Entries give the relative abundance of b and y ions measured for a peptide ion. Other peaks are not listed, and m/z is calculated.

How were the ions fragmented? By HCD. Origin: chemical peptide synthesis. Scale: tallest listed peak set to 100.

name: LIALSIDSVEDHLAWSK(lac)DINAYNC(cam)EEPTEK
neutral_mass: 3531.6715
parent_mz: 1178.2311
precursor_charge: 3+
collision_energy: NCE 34
m_z: [147.113, 227.175, 298.213, 377.203, 474.256, 603.298, 732.341]
h: [6, 68, 63, 12, 100, 10, 8]
ann: ["y_1", "b_2", "b_3", "y_3", "y_4", "y_5", "y_6"]

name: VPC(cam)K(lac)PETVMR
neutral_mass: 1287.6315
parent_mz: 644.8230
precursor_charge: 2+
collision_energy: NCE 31
m_z: [175.119, 197.128, 306.159, 357.159, 466.747, 506.276, 546.762, 557.275, 732.371, 932.487]
h: [27, 15, 5, 1, 3, 11, 3, 1, 100, 23]
ann: ["y_1", "b_2", "y_2", "b_3", "y_7++", "y_4", "y_8++", "b_4", "y_6", "y_7"]

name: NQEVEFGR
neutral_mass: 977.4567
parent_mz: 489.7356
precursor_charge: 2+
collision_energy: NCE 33
m_z: [175.119, 232.140, 243.109, 304.164, 372.151, 379.209, 508.251, 607.320, 736.362]
h: [100, 18, 30, 11, 16, 42, 64, 48, 76]
ann: ["y_1", "y_2", "b_2", "y_5++", "b_3", "y_3", "y_4", "y_5", "y_6"]

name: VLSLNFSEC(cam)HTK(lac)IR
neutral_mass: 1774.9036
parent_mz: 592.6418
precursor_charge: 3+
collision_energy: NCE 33
m_z: [175.119, 213.160, 288.203, 300.192, 363.716, 443.732, 488.319, 589.367, 644.803, 726.426]
h: [100, 89, 30, 31, 12, 14, 31, 69, 9, 54]
ann: ["y_1", "b_2", "y_2", "b_3", "y_5++", "y_6++", "y_3", "y_4", "b_11++", "y_5"]

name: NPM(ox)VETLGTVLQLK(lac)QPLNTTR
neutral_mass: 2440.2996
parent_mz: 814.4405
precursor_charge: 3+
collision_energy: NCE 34
m_z: [175.119, 276.167, 351.201, 377.214, 458.207, 491.257, 515.288, 604.341, 688.297, 701.394, 801.381, 829.453, 858.403, 870.964, 877.512, 959.450, 1029.569, 1058.519, 1142.653, 1171.603, 1270.711, 1299.661, 1412.745, 1612.861]
h: [100, 5, 10, 14, 9, 10, 8, 9, 10, 92, 16, 49, 9, 34, 75, 8, 46, 10, 28, 20, 41, 39, 9, 10]
ann: ["y_1", "y_2", "y_6++", "y_3", "b_4", "y_4", "y_8++", "y_5", "b_6", "y_6", "b_7", "y_7", "b_8", "b_15++", "y_15++", "b_9", "y_8", "b_10", "y_9", "b_11", "y_10", "b_12", "b_13", "b_14"]

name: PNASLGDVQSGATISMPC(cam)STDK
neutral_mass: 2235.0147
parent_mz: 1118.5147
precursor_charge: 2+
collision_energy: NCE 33
m_z: [147.113, 212.103, 283.140, 370.172, 483.256, 655.305, 969.464, 977.448, 1097.522, 1529.726, 1626.779]
h: [46, 3, 18, 30, 20, 100, 2, 3, 2, 2, 2]
ann: ["y_1", "b_2", "b_3", "b_4", "b_5", "b_7", "b_10", "y_19++", "b_12", "b_16", "b_17"]

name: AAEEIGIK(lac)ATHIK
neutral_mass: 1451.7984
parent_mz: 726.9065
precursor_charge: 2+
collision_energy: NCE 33
m_z: [143.081, 147.113, 260.197, 272.124, 385.232, 397.256, 401.167, 441.774, 470.285, 498.303, 514.251, 526.827, 569.341, 571.272, 591.348, 655.869, 684.356, 691.388, 769.457, 882.541, 884.472, 939.562, 955.509, 1052.646, 1181.689, 1193.616, 1306.700, 1310.731]
h: [24, 4, 5, 21, 1, 13, 36, 2, 4, 12, 3, 6, 16, 5, 1, 2, 2, 1, 35, 13, 1, 100, 1, 31, 12, 2, 1, 4]
ann: ["b_2", "y_1", "y_2", "b_3", "y_6++", "y_3", "b_4", "y_7++", "y_8++", "y_4", "b_5", "y_9++", "y_5", "b_6", "y_10++", "y_11++", "b_7", "y_12++", "y_6", "y_7", "b_8", "y_8", "b_9", "y_9", "y_10", "b_11", "b_12", "y_11"]

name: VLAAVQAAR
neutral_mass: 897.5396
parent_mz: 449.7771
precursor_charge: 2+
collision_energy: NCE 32
m_z: [175.119, 213.160, 223.130, 246.156, 272.664, 284.197, 308.182, 317.193, 355.234, 400.243, 445.252, 454.302, 544.320, 615.357, 653.398, 686.394, 799.478]
h: [34, 31, 1, 2, 3, 14, 1, 8, 4, 4, 12, 1, 19, 23, 1, 100, 7]
ann: ["y_1", "b_2", "y_4++", "y_2", "y_5++", "b_3", "y_6++", "y_3", "b_4", "y_8++", "y_4", "b_5", "y_5", "y_6", "b_7", "y_7", "y_8"]

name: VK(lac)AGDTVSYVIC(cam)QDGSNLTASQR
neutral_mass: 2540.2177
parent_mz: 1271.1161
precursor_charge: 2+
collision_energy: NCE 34
m_z: [175.119, 300.192, 371.229, 390.210, 461.247, 562.294, 644.325, 675.378, 933.475, 993.489, 1048.502, 1176.560]
h: [22, 60, 13, 26, 34, 21, 18, 20, 100, 15, 33, 19]
ann: ["y_1", "b_2", "b_3", "y_3", "y_4", "y_5", "b_6", "y_6", "y_9", "b_9", "y_10", "y_11"]

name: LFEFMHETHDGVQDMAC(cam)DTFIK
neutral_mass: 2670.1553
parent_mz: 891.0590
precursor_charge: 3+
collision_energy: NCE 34
m_z: [147.113, 204.136, 260.197, 261.160, 390.202, 508.313, 623.340, 644.277, 783.371, 843.865, 854.408, 985.448, 1002.433, 1100.475, 1228.534, 1384.624, 1443.636]
h: [77, 15, 42, 100, 46, 27, 16, 19, 37, 39, 34, 19, 17, 33, 24, 21, 18]
ann: ["y_1", "y_3++", "y_2", "b_2", "b_3", "y_4", "y_5", "b_10++", "y_6", "b_14++", "y_7", "y_8", "y_17++", "y_9", "y_10", "y_12", "b_12"]

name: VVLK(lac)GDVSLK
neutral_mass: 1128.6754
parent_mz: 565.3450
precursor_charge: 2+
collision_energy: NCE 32
m_z: [147.113, 199.144, 260.197, 312.228, 347.229, 392.234, 409.735, 446.297, 466.277, 512.344, 515.811, 561.324, 618.346, 684.393, 818.462, 931.546, 1030.614]
h: [33, 100, 6, 10, 22, 1, 7, 20, 52, 1, 6, 5, 88, 18, 65, 92, 9]
ann: ["y_1", "b_2", "y_2", "b_3", "y_3", "b_7++", "y_7++", "y_4", "y_8++", "b_4", "y_9++", "y_5", "y_6", "b_6", "y_7", "y_8", "y_9"]